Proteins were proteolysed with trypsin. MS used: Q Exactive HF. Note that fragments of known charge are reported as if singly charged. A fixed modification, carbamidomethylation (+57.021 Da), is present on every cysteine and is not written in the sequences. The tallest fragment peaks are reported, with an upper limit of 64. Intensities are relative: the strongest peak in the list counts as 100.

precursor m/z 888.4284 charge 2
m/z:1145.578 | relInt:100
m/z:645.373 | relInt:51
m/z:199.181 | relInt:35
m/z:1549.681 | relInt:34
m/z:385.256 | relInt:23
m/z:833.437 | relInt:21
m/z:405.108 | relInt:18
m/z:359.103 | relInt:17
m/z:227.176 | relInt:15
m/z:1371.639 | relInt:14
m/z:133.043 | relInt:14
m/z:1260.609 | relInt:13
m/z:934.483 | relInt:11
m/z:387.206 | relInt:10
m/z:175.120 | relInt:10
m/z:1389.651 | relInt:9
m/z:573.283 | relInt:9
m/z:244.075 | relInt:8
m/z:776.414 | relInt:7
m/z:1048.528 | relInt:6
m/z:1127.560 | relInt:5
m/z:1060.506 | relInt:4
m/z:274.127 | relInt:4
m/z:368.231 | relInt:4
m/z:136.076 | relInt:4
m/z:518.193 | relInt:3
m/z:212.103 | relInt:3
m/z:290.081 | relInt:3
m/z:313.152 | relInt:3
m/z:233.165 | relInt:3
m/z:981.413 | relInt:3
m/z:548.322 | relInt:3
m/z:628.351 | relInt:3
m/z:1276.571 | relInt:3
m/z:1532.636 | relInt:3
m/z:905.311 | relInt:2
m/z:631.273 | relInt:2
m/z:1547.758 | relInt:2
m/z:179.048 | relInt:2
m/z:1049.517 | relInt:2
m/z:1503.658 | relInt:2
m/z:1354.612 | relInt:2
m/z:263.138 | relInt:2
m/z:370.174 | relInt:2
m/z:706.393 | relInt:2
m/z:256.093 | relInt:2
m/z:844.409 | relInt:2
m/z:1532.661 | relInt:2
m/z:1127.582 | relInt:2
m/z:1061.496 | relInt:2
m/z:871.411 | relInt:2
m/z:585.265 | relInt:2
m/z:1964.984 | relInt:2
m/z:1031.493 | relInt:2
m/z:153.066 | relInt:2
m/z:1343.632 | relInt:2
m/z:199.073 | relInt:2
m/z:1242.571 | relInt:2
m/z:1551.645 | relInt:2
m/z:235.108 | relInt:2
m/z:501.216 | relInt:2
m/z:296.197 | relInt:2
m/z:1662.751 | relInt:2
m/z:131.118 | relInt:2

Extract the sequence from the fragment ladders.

The 2+ precursor at m/z 888.4284 corresponds to a neutral mass of 1774.842 Da.

y ions, from the C-terminus, starting at water plus a proton (19.018):
y1 175.120: +156.102 = R
y3 385.256: +210.136 = a gap that may be L/I + P (this step gives no order)
y4 548.322: +163.066 = Y
y5 645.373: +97.051 = P
y6 776.414: +131.041 = M
y7 833.437: +57.023 = G
y8 934.483: +101.046 = T
y9 1048.528: +114.045 = N
y10 1145.578: +97.050 = P
y11 1260.609: +115.031 = D
y12 1389.651: +129.042 = perhaps E
y13 1549.681: +160.030 = C(+57.02)
y14 1662.751: +113.070 = L/I
Subtract the last y ion from the whole peptide (MH+): 113.10 = L/I

Stepping through the b ions from the N-terminus, beginning from a proton (1.007):
b2 227.176: +226.169 = perhaps L/I + L/I
b3 387.206: +160.030 = C(+57.02)
b5 631.273: +244.067 = a gap that may be D + E (this step gives no order)

Sequence with mass gaps: LLC[gap 129.042]DPNTGMPY[gap 210.136]R. L is written for L/I.

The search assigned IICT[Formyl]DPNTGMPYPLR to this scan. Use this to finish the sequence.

The gap of 129.042 is T[Formyl], calculated 129.043.
The gap of 210.136 is PL, calculated 210.137.
Peptide mass: 1774.838 Da (calculated).

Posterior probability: 90%
Assigned peaks: 133.043 -> imm(C(cam)); 136.076 -> imm(Y); 175.120 -> y1+; 199.181 -> a2+; 212.103 -> int. PN; 227.176 -> b2+; 290.081 -> int. CT[Formyl]; 313.152 -> int. PNT; 368.231 -> y3-NH3+; 370.174 -> int. PNTG; 385.256 -> y3+; 387.206 -> b3+; 405.108 -> int. CT[Formyl]D; 501.216 -> int. PNTGM; 518.193 -> int. ICT[Formyl]D; 548.322 -> y4+; 628.351 -> y5-NH3+; 631.273 -> b5+; 645.373 -> y5+; 776.414 -> y6+; 833.437 -> y7+; 934.483 -> y8+; 1031.493 -> y9-NH3+; 1048.528 -> y9+; 1127.560 -> y10-H2O+; 1145.578 -> y10+; 1260.609 -> y11+; 1371.639 -> y12-H2O+; 1389.651 -> y12+; 1532.661 -> y13-NH3+; 1549.681 -> y13+; 1662.751 -> y14+